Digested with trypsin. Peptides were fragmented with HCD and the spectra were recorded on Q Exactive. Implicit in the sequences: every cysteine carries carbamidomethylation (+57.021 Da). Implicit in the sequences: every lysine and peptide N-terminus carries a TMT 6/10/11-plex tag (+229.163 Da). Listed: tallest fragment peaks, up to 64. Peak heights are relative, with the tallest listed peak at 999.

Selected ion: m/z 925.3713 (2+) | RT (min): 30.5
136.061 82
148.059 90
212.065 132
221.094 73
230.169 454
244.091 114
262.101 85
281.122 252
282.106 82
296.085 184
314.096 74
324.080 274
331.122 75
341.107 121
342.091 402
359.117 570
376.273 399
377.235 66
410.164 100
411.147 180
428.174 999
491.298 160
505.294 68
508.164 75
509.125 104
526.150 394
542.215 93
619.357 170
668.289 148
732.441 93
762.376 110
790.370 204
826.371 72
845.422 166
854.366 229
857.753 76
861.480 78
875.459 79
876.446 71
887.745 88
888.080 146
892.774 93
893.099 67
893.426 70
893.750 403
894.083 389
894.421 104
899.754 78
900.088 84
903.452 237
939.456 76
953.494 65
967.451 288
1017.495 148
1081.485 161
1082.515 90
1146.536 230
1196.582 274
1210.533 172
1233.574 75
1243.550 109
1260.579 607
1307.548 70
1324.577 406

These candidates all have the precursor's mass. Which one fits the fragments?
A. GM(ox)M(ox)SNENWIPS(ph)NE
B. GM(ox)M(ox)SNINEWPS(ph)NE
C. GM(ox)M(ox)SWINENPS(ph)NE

C: GM(ox)M(ox)SWINENPS(ph)NE. Matched b and y ions per candidate: 5 for A, 5 for B and 9 for C.

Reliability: 0.99
Peak assignments:
| m/z | ion |
|---|---|
| 148.059 | y1 +E |
| 262.101 | y2 +N |
| 526.150 | y4 +PS(ph) |
| 668.289 | b4 |
| 854.366 | b5 +W |
| 967.451 | b6 +I |
| 1081.485 | b7 +N |
| 1210.533 | b8 +E |
| 1324.577 | b9 +N |
| 244.091 | y2-H2O |
| 331.122 | y3-H3PO4 |
| 428.174 | y4-H3PO4 |
| 509.125 | y4-NH3 |
| 542.215 | y5-H3PO4 |
| 790.370 | b5-CH4SO |
| 903.452 | b6-CH4SO |
| 1017.495 | b7-CH4SO |
| 1146.536 | b8-CH4SO |
| 1260.579 | b9-CH4SO |
| 1307.548 | b9-NH3 |
| 826.371 | a5 |
| 939.456 | a6 |
| 230.169 | whole tag |